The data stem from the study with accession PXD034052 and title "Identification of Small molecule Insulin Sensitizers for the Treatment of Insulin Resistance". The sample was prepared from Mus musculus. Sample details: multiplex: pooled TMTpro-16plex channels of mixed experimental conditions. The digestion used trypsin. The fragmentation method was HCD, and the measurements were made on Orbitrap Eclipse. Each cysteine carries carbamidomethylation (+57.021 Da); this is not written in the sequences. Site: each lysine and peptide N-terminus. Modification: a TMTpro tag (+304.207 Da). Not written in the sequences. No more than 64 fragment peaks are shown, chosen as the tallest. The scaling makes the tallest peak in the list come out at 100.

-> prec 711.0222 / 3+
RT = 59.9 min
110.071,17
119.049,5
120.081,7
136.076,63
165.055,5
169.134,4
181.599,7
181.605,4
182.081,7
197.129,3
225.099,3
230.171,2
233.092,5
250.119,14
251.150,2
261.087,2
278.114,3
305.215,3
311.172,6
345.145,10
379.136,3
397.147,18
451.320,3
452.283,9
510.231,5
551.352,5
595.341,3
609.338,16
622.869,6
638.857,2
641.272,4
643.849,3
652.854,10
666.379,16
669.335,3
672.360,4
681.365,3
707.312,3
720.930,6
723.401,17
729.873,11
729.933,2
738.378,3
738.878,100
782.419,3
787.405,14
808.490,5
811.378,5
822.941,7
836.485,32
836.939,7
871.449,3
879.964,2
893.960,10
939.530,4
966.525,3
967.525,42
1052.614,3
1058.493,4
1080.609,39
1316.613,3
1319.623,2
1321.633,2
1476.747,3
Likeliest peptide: FVDGLMIHSGDPVNYY
Confidence: firm, 99%
Competing matches: none in contention
Mods: only the fixed ones
Molecular formula: C92[13C]7H144N20[15N]2O28S
Calculated monoisotopic mass: 2130.0417 Da
Precursor error: +1.5 ppm
Source protein: Small ribosomal subunit protein uS3 (Rps3, P62908)
Taxon: Mus musculus
Measured neutral mass: 2130.045 Da
Stretches of unproven order: none
Identified fragments:
110.071,17 immonium H
119.049,5 ?
120.081,7 immonium F
136.076,63 immonium Y
165.055,5 ?
169.134,4 int. PV-CO
181.599,7 ?
181.605,4 ?
182.081,7 y1
197.129,3 int. PV
225.099,3 int. HS
230.171,2 ?
233.092,5 ?
250.119,14 int. NY-CO
251.150,2 int. IH
261.087,2 ?
278.114,3 int. NY
305.215,3 whole tag
311.172,6 int. PVN
345.145,10 y2
379.136,3 ?
397.147,18 int. HSGD
451.320,3 ?
452.283,9 b1
510.231,5 ?
551.352,5 b2
595.341,3 ?
609.338,16 b8(2+)
622.869,6 ?
638.857,2 ?
641.272,4 ?
643.849,3 b9-H2O(2+)
652.854,10 b9(2+)
666.379,16 b3
669.335,3 ?
672.360,4 b10-H2O(2+)
681.365,3 b10(2+)
707.312,3 ?
720.930,6 ?
723.401,17 b4
729.873,11 b11-H2O(2+)
729.933,2 ?
738.378,3 ?
738.878,100 b11(2+)
782.419,3 ?
787.405,14 b12(2+)
808.490,5 a5
811.378,5 ?
822.941,7 ?
836.485,32 b5
836.939,7 b13(2+)
871.449,3 ?
879.964,2 ?
893.960,10 b14(2+)
939.530,4 a6
966.525,3 ?
967.525,42 b6
1052.614,3 a7
1058.493,4 ?
1080.609,39 b7
1316.613,3 ?
1319.623,2 ?
1321.633,2 ?
1476.747,3 b11